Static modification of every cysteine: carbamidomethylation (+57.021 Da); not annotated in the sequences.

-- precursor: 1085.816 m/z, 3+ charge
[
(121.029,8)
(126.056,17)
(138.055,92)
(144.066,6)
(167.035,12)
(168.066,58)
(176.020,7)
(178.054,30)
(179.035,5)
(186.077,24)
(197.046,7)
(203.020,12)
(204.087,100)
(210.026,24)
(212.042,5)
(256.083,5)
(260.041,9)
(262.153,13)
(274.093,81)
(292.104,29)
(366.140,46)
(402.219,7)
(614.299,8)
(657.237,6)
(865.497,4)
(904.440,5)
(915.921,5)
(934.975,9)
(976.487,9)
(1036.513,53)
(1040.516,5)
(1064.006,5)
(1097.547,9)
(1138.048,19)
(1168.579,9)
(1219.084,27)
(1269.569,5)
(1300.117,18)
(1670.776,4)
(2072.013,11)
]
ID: KLCPDCPLLAPLN[Glycan:HexNAc3Hex3NeuAc1]DSR
Assignment confidence: fairly high, 90%
Could also be: -
Share of listed intensity explained: 77%; Backbone bonds with an ion: 5 of 15; Protein's organism: Bos taurus
Ion assignments:
[
(121.029,8) <unassigned>
(126.056,17) <unassigned>
(138.055,92) <HexNAc fragment oxonium>
(144.066,6) <HexNAc fragment oxonium>
(167.035,12) <unassigned>
(168.066,58) <HexNAc-2H2O oxonium>
(176.020,7) <unassigned>
(178.054,30) <unassigned>
(179.035,5) <unassigned>
(186.077,24) <HexNAc-H2O oxonium>
(197.046,7) <unassigned>
(203.020,12) <unassigned>
(204.087,100) <HexNAc oxonium>
(210.026,24) <unassigned>
(212.042,5) <unassigned>
(256.083,5) <unassigned>
(260.041,9) <unassigned>
(262.153,13) <y2>
(274.093,81) <NeuAc-H2O oxonium>
(292.104,29) <NeuAc oxonium>
(366.140,46) <HexHexNAc oxonium>
(402.219,7) <b3>
(614.299,8) <b5>
(657.237,6) <HexHexNAcNeuAc oxonium>
(865.497,4) <unassigned>
(904.440,5) <unassigned>
(915.921,5) <unassigned>
(934.975,9) <Y0^2>
(976.487,9) <unassigned>
(1036.513,53) <Y1^2>
(1040.516,5) <unassigned>
(1064.006,5) <unassigned>
(1097.547,9) <b9>
(1138.048,19) <Y2^2>
(1168.579,9) <b10>
(1219.084,27) <Y3^2>
(1269.569,5) <unassigned>
(1300.117,18) <Y4^2>
(1670.776,4) <unassigned>
(2072.013,11) <Y1>
]

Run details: Sample source (organism): Homo sapiens. Conditioned medium cross-linked with DTBP, GFP-trap pull-down, on-bead reduction/alkylation and trypsin digestion, C18 desalting; 50-min gradient LC-MS/MS on Q Exactive HF; label-free quantification in Proteome Discoverer 2.5. The sample: material: conditioned medium; extract: GFP-trap immunoprecipitation after DTBP cross-linking. Digestion of the proteins employed trypsin. Fragmentation by HCD; spectra measured on Q Exactive HF.